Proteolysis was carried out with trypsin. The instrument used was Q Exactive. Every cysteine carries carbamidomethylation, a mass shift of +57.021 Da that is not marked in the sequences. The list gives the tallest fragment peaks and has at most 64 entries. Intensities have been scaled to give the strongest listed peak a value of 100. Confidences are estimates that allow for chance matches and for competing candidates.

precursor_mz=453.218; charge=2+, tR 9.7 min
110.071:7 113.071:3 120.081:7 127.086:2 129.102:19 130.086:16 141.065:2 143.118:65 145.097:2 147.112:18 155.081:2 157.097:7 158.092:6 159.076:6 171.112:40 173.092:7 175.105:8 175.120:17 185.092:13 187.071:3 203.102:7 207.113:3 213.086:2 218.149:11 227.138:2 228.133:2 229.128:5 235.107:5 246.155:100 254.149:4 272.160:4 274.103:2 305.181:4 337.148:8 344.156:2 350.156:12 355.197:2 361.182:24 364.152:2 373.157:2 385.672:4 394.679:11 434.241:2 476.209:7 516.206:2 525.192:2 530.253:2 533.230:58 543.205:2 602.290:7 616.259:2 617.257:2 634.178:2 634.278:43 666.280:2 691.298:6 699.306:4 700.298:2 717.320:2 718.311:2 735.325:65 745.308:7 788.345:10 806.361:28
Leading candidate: VATTGDDAR
ID confidence: near certain, 99%
Modified residues: none
Chemical formula: C35H60N12O16
Explained intensity: 75%
Bond coverage: 8 of 8
Measured neutral mass: 904.421 Da
Residues whose order the peaks leave open: none
Annotated peaks: 141.07 = internal TG-H2O; 143.12 = a2; 145.10 = internal AT-CO; 155.08 = internal AT-H2O; 158.09 = y1-NH3; 159.08 = internal TG; 171.11 = b2; 173.09 = internal AT; 175.12 = y1; 185.09 = internal TT-H2O; 187.07 = internal DA; 203.10 = internal TT; 229.13 = y2-NH3; 246.16 = y2; 254.15 = b3-H2O; 272.16 = b3; 274.10 = internal TGD; 344.16 = y3-NH3; 355.20 = b4-H2O; 361.18 = y3; 394.68 = y8-H2O²⁺; 476.21 = y4; 516.21 = y5-NH3; 533.23 = y5; 617.26 = y6-NH3; 634.28 = y6; 717.32 = y7-H2O; 735.33 = y7; 788.35 = y8-H2O; 806.36 = y8